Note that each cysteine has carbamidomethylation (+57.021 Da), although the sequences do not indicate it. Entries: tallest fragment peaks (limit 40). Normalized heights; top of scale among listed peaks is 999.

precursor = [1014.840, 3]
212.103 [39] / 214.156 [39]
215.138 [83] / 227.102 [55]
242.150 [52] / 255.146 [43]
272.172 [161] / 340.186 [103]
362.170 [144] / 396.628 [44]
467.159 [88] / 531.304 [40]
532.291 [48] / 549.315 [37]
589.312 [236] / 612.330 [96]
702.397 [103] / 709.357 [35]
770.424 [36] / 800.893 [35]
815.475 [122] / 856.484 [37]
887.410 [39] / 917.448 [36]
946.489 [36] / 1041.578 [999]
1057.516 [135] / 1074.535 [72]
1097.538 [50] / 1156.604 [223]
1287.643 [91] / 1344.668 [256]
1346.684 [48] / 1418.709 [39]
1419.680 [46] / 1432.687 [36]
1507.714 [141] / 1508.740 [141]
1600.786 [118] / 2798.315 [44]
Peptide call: QLGLHPNWQFVDVYGMDPELLSMVPR picked at isotope +1
Assignment confidence: high
Modifications: none
Molecular formula: C139H209N35O38S2
Calculated monoisotopic mass: 3040.4939 Da
Explained intensity: 76%
Bond coverage: 12 of 25
Protein match: Ubiquitin carboxyl-terminal hydrolase isozyme L3 (UCHL3, P15374)
Location: 22-47
Species: Homo sapiens
Measured neutral mass: 3041.498 Da (M+1 peak)
Marked peaks: 272.172 is y2 | 589.312 is y5 | 702.397 is y6 | 815.475 is y7 | 1041.578 is y9 | 1156.604 is y10 | 1287.643 is y11 | 1344.668 is y12 | 1507.714 is y13 | 242.150 is b2 | 549.315 is b5 | 946.489 is b8 | 255.146 is y2-NH3 | 531.304 is b5-H2O | 532.291 is b5-NH3 | 1057.516 is b9-NH3 | 709.357 is b12-H2O^2 | 214.156 is a2 | 212.103 is PN internal | 227.102 is PE internal | 340.186 is PEL internal | 362.170 is FVD internal | 467.159 is YGMD internal

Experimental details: Species: Homo sapiens. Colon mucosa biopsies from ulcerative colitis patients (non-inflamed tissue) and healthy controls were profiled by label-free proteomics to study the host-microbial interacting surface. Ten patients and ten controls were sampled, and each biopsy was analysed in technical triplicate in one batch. Experimental condition: material: colon mucosa biopsy (sigmoid); clinical group: ulcerative colitis (non-inflamed tissue); method: nanoLC C18, Q Exactive Plus, positive DDA, label-free. Digestion enzyme: trypsin. For these spectra the fragmentation method was HCD.